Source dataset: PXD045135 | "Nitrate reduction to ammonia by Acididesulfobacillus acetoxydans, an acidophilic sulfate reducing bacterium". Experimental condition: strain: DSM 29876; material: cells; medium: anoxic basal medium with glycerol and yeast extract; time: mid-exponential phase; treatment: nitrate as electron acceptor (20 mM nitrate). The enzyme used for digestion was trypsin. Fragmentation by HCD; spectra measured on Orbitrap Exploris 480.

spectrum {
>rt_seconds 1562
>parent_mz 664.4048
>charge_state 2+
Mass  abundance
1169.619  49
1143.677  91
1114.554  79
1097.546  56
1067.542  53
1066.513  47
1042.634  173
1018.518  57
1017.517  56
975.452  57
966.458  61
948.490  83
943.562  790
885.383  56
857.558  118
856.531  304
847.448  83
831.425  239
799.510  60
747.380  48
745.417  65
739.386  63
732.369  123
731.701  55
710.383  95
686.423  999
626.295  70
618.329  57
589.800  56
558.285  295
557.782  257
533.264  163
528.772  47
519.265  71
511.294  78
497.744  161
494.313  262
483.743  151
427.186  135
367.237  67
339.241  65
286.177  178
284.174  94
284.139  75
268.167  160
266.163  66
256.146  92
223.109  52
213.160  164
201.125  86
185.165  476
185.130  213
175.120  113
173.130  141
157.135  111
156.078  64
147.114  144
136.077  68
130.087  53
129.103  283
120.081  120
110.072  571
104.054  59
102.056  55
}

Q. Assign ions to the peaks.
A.
- 157.14: a2
- 175.12: y1
- 185.13: b2
- 268.17: b3-H2O
- 286.18: b3
- 367.24: b4-H2O
- 511.29: b6-H2O
- 686.42: y6
- 799.51: y7
- 856.53: y8
- 943.56: y9
- 1042.63: y10
- 1143.68: y11

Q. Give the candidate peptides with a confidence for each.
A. LATVSGIPLTTVR - secure, 99%

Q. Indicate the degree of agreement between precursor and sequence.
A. From the calculated m/z, 664.4008, an error of +6.0 ppm follows.

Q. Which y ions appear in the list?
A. y1, y6, y7, y8, y9, y10 and y11.

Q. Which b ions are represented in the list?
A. b2 and b3.